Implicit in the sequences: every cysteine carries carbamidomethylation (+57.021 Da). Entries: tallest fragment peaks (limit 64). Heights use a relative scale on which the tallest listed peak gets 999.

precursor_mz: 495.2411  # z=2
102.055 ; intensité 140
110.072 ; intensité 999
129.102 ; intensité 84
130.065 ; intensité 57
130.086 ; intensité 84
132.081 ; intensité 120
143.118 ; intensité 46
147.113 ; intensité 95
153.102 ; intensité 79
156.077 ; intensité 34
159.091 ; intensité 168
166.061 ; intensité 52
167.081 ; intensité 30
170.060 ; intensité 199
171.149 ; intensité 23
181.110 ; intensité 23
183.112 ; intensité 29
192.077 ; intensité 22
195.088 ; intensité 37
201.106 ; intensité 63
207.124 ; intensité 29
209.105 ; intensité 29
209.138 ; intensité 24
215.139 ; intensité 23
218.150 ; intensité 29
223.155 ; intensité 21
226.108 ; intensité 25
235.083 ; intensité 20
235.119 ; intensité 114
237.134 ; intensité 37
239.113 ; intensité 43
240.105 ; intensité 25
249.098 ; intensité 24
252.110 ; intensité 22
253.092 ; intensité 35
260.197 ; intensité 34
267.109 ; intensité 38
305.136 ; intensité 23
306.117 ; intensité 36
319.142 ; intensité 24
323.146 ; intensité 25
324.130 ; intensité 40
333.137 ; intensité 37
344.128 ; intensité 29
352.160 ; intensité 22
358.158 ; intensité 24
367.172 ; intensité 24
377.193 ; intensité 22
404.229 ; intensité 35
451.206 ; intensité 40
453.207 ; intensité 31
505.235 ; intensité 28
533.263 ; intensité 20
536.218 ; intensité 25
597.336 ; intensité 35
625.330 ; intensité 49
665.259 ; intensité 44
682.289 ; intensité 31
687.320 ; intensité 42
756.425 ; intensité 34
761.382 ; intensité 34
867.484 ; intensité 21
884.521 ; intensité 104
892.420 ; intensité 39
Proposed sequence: PMDIEWAK - 0.95
Theoretical neutral mass: 988.4688 Da; Precursor mass error: -1.2 ppm; Backbone bonds with an ion: 7 of 7; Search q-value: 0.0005
Peak annotations: 102.06 imm(E), 129.10 y1-H2O, 130.09 y1-NH3, 147.11 y1, 159.09 imm(W), 201.11 a2, 218.15 y2, 344.13 b3, 404.23 y3, 533.26 y4, 761.38 y6, 892.42 y7

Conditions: Protease for the digest: trypsin. Acquisition details: instrument Q Exactive HF, fragmentation HCD.